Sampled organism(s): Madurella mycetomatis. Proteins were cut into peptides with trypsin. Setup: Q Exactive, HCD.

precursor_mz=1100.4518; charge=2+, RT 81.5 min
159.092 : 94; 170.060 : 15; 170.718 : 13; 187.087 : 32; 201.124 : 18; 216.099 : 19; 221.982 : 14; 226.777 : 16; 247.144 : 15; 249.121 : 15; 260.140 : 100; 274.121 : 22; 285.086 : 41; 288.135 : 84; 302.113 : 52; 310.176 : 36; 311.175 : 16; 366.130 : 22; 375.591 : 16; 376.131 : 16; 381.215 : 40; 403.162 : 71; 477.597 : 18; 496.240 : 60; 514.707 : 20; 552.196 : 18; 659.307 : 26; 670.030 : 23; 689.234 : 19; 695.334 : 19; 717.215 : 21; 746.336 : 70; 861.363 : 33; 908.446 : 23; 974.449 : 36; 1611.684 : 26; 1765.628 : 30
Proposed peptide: TWDWDC[+57.0215]NTFLDSYDAYK [99%]
Modifications: carbamidomethylation on C6; Molecular formula: C100H130N22O33S; Explained intensity: 65%; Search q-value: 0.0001; Species: Madurella mycetomatis; Observed mass: 2198.889 Da
Fragment matches: 260.140 a2 | 159.092 immonium W | 288.135 b2 | 403.162 b3 | 746.336 y6 | 496.240 y4 | 302.113 internal WD | 381.215 y3 | 310.176 y2 | 974.449 y8 | 861.363 y7 | 659.307 y5 | 274.121 internal WD-CO | 366.130 internal DSY | 216.099 internal NT | 376.131 internal C[+57.0215]NT